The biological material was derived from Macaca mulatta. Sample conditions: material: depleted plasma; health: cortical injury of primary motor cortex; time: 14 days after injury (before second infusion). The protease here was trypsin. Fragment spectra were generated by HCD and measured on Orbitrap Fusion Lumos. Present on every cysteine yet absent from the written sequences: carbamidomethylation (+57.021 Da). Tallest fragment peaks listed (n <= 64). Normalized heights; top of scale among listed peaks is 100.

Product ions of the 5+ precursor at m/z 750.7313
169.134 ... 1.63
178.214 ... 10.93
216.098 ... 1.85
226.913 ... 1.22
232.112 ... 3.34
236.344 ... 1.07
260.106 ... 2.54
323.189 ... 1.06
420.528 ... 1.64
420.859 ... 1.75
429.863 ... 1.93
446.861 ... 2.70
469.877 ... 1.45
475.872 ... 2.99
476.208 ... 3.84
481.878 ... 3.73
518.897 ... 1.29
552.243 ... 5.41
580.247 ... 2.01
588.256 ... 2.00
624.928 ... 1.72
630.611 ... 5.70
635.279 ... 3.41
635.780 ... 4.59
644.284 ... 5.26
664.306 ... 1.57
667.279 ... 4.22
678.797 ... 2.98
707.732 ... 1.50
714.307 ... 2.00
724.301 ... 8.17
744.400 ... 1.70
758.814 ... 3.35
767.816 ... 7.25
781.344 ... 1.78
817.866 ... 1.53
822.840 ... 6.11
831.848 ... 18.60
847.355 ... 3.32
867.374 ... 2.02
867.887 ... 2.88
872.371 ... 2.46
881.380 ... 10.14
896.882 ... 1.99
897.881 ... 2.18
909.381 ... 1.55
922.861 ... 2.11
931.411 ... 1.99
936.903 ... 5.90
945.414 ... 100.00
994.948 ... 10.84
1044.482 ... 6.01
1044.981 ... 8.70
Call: CVCKHPYTGPSCSQVVPVCRPNPCQNSGTCSR [highly likely, 90%]
Mods: only the fixed ones
Chemical formula: C150H241N51O50S6
Theoretical neutral mass: 3748.6208 Da
Share of listed intensity explained: 79%
Cleavages seen: 14 of 31
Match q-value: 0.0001
Order not shown by the fragments: C1-V2, C3-Y7, T8-G9, P10-S11, C19-C24, Q25-N26, G28-R32
Labelled peaks:
169.134 ... 1.63 = ?
178.214 ... 10.93 = ?
216.098 ... 1.85 = internal SQ
226.913 ... 1.22 = ?
232.112 ... 3.34 = a_2
236.344 ... 1.07 = ?
260.106 ... 2.54 = b_2
323.189 ... 1.06 = ?
420.528 ... 1.64 = ?
420.859 ... 1.75 = ?
429.863 ... 1.93 = b_11(3+)
446.861 ... 2.70 = ?
469.877 ... 1.45 = ?
475.872 ... 2.99 = ?
476.208 ... 3.84 = ?
481.878 ... 3.73 = ?
518.897 ... 1.29 = ?
552.243 ... 5.41 = b_9(2+)
580.247 ... 2.01 = y_5
588.256 ... 2.00 = ?
624.928 ... 1.72 = ?
630.611 ... 5.70 = y_16(3+)
635.279 ... 3.41 = b_11-18(2+)
635.780 ... 4.59 = b_11-18(2+) M+1
644.284 ... 5.26 = b_11(2+)
664.306 ... 1.57 = ?
667.279 ... 4.22 = y_6
678.797 ... 2.98 = ?
707.732 ... 1.50 = ?
714.307 ... 2.00 = ?
724.301 ... 8.17 = b_12(2+)
744.400 ... 1.70 = ?
758.814 ... 3.35 = b_13-18(2+)
767.816 ... 7.25 = b_13(2+)
781.344 ... 1.78 = ?
817.866 ... 1.53 = ?
822.840 ... 6.11 = b_14-18(2+)
831.848 ... 18.60 = b_14(2+)
847.355 ... 3.32 = y_14(2+)
867.374 ... 2.02 = ?
867.887 ... 2.88 = ?
872.371 ... 2.46 = b_15-18(2+)
881.380 ... 10.14 = b_15(2+)
896.882 ... 1.99 = y_15(2+)
897.881 ... 2.18 = ?
909.381 ... 1.55 = y_8
922.861 ... 2.11 = ?
931.411 ... 1.99 = ?
936.903 ... 5.90 = y_16-17(2+)
945.414 ... 100.00 = b_7
994.948 ... 10.84 = y_17(2+)
1044.482 ... 6.01 = y_18(2+)
1044.981 ... 8.70 = y_18(2+) M+1